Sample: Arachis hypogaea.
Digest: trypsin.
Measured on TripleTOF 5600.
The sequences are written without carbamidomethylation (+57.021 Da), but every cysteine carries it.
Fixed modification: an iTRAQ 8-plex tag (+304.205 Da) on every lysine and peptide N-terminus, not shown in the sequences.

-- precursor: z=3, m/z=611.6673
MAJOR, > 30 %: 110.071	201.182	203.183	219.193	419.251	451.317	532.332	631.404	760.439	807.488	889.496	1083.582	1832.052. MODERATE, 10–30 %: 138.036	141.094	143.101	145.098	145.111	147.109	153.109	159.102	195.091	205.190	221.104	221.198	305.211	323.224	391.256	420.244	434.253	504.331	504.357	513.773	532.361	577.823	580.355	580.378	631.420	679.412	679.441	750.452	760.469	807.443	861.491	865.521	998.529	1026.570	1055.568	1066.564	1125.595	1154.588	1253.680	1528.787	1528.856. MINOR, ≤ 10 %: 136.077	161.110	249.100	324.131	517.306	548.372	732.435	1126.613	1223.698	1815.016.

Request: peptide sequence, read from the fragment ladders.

From precursor m/z 611.6673 and charge 3+, the neutral mass comes to 1831.980 Da.

y-ion series, C-terminus onward, starting at 19.018 (water plus a proton):
y1 451.317: +432.299 = K(+304.21)
y2 580.355: +129.038 = E
y3 679.441: +99.086 = V
y? 807.488: +128.047 = a gap consistent with Q, or A + G
Beyond the last y ion, up to the whole peptide (MH+): 1025.50 = a gap of unknown composition

b series | from N-terminus | start H+ (1.007):
b1 419.251: +418.244 = N with the terminal +304.21
b2 532.332: +113.081 = L/I
b3 631.404: +99.072 = V
b4 760.439: +129.035 = E
b5 889.496: +129.057 = E
b6 1026.570: +137.074 = H
b7 1083.582: +57.012 = G
b9 1253.680: +170.098 = a gap consistent with A + V, or G + L/I
Between the last b ion and the whole peptide (MH+ - H2O): 561.30 = a gap of unknown composition

Given the precursor mass, the b ion at 1083.582 and the y ion at 679.441 break bonds that are 70.97 apart: A

The matched peptide is NIVEEHGAVEK, calculated mass 1832.025 Da. Telling L from I takes more than these masses.

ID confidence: 99%
Marked peaks: imm H 110.07, whole tag 305.21, internal EHG 324.13, a1 391.26, b1 419.25, y1 451.32, b6 2+ 513.77, b2 532.33, y2 580.36, b3 631.40, y3 679.44, y4 750.45, b4 760.44, y5 807.49, a5 861.49, b5 889.50, b6 1026.57, y7-H2O 1055.57, b7-NH3 1066.56, b7 1083.58, a8 1126.61, b8 1154.59, b9 1253.68